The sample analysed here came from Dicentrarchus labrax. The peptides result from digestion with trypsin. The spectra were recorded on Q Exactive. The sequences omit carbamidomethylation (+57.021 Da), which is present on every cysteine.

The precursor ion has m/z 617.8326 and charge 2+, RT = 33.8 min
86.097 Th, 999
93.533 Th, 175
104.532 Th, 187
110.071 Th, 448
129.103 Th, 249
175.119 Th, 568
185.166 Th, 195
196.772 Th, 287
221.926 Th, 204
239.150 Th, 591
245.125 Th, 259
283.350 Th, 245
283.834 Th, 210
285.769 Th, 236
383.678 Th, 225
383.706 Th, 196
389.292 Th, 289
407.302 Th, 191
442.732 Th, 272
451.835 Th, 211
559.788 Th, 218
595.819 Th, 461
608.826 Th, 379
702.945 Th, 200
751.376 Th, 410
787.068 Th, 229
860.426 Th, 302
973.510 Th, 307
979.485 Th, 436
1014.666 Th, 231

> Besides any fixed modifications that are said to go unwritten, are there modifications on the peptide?
No, nothing to report.

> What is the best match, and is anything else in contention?
VRVEMSTGLSR
Assignment confidence: 99%

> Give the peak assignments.
86.097 is Imm-L/I, 175.119 is y1, 239.150 is b2-NH3, 245.125 is y2-NH3, 559.788 is y10-NH3 2+, 608.826 is parent-H2O 2+, 751.376 is y7, 860.426 is b8, 973.510 is b9, 979.485 is y9

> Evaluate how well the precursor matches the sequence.
Calculated m/z 617.8323 implies an error of +0.6 ppm.

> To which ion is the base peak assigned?
m/z 86.097 represents Imm-L/I, namely the immonium ion of leucine or isoleucine.

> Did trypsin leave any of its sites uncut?
n = 1; after R2.